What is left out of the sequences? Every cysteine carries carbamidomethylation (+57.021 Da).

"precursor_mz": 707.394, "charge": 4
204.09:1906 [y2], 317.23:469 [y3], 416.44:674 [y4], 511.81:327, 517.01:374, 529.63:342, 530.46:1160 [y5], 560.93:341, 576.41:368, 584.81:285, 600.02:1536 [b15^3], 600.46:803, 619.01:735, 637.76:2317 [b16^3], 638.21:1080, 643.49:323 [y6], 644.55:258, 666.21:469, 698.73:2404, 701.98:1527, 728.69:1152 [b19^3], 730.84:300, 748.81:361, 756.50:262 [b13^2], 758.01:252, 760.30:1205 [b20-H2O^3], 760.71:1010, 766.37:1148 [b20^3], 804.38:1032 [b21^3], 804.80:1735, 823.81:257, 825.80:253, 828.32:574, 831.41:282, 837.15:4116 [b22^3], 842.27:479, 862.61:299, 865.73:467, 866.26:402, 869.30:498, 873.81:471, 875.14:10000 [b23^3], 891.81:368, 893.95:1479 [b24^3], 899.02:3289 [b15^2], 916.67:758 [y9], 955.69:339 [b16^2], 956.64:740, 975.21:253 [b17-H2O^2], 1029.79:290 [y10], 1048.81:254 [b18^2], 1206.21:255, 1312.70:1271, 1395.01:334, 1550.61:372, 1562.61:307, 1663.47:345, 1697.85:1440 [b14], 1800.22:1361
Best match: LKDVLRPLGENEFWVIGESLNVIGK picked at isotope +1
Estimated probability: 65%
Other possibilities: LKDVLRPLGEN[Deamidated]EFWVIGESLNVIGK - 20%
Either deamidation, or the instrument picked a heavier isotope.
Precursor neutral mass: 2825.547 Da (M+1 peak)

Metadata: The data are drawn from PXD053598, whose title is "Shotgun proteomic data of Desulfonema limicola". The analysed material came from Desulfonema limicola str. Jadebusen. Proteogenomic study of substrate-dependent catabolic and regulatory networks in the sulfate-reducing family Desulfobacteraceae. This dataset covers shotgun proteomes (soluble fraction) of Desulfonema limicola grown anaerobically with different organic substrates, here butyrate and a fatty acid mix, in biological replicates. The sample: strain: Jadebusen; material: cells; extract: whole-cell urea/thiourea lysate, tryptic in-solution digest (shotgun). The protease used was trypsin. Instrument: Bruker Daltonics amaZon series. Fragment masses are of low resolution, good to about 0.5 m/z.